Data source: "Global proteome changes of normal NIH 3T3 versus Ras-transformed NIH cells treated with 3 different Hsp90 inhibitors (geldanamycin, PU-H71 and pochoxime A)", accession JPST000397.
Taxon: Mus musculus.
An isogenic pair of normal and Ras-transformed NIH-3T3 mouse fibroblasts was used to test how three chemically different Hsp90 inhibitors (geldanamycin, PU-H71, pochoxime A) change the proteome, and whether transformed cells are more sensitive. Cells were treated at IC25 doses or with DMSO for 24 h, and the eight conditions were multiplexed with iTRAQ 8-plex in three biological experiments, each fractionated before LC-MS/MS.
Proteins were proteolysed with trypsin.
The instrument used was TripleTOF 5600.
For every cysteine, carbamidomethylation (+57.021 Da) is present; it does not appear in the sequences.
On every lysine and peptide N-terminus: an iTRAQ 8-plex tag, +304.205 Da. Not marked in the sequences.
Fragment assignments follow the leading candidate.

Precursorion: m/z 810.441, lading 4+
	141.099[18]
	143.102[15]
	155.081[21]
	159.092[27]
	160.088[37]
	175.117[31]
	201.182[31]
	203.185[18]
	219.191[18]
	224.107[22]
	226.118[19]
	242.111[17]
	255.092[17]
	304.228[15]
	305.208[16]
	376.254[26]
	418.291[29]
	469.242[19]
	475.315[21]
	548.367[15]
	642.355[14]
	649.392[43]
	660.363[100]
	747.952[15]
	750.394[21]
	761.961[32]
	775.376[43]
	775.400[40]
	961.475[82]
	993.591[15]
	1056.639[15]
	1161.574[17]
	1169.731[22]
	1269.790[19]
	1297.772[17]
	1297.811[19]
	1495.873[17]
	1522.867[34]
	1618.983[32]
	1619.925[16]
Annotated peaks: 660.363 y6; 961.475 y8; 649.392 b9 2+; 775.400 y7; 1522.867 b11; 761.961 b11 2+; 175.117 y1; 159.092 imm. W; 376.254 b1; 1169.731 b8; 475.315 b2; 155.081 internal-PG; 226.118 internal-QP; 1269.790 a9; 1297.772 b9; 242.111 internal-PGS; 1161.574 y10; 1619.925 b12; 1056.639 b7; 642.355 y6-H2O
Plausible peptides:
* AVQTRPVLQPQPGSLNSSIWDGSEVLR (90%)
Chemical formula: C135[13C]7H232N41[15N]O44
Measured neutral mass: 3237.735 Da